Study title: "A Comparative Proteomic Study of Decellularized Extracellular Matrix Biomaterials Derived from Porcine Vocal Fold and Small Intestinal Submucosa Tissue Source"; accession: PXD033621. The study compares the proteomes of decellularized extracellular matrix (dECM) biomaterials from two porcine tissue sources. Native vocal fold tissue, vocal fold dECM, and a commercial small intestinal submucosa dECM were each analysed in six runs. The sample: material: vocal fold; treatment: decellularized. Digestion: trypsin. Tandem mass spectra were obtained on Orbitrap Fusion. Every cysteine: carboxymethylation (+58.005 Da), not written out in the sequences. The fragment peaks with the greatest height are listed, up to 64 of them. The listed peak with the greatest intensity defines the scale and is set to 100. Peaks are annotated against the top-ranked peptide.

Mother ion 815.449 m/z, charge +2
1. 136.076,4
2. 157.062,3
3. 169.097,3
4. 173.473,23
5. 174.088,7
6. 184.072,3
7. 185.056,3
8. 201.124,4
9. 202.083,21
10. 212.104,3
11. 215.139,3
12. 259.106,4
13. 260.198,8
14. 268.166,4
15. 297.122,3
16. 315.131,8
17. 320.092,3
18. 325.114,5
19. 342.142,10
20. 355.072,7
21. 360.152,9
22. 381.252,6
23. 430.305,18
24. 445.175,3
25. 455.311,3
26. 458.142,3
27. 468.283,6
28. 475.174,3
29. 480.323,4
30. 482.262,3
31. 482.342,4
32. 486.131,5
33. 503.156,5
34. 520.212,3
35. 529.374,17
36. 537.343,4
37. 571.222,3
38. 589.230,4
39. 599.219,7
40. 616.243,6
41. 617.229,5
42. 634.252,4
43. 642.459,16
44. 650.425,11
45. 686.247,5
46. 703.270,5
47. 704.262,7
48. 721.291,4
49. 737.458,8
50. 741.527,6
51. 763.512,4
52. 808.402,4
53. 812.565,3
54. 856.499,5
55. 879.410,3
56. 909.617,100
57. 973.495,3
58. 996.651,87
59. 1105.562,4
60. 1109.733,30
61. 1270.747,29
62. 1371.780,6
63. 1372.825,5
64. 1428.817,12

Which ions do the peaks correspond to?
169.097 (internal PA) | 174.088 (a2) | 184.072 (b2-H2O) | 185.056 (b2-NH3) | 201.124 (internal LS) | 202.083 (b2) | 259.106 (b3) | 260.198 (y2) | 268.166 (internal PAV) | 320.092 (internal GTC) | 342.142 (b4-H2O) | 360.152 (b4) | 381.252 (internal PAVI) | 430.305 (y4) | 455.311 (y9^2) | 480.323 (internal PAVIV) | 503.156 (b5-H2O) | 529.374 (y5) | 537.343 (internal PAVIVG) | 616.243 (b6-H2O) | 617.229 (b6-NH3) | 634.252 (b6) | 642.459 (y6) | 703.270 (b7-H2O) | 704.262 (b7-NH3) | 721.291 (b7) | 741.527 (y7) | 812.565 (y8) | 909.617 (y9) | 996.651 (y10) | 1109.733 (y11) | 1270.747 (y12) | 1428.817 (y14)

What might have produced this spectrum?
NSGTCLSPAVIVGLLK (confident, 99%)

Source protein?
D-3-phosphoglycerate dehydrogenase (PHGDH, A5GFY8), residues 365 to 380; it is shared, with other genes numbering 6.

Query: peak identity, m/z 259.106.
m/z 259.106 corresponds to b3, i.e. the first 3 residues (NSG), charge 1+.

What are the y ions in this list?
y2, y4, y5, y6, y7, y8, y9, y10, y11, y12 and y14.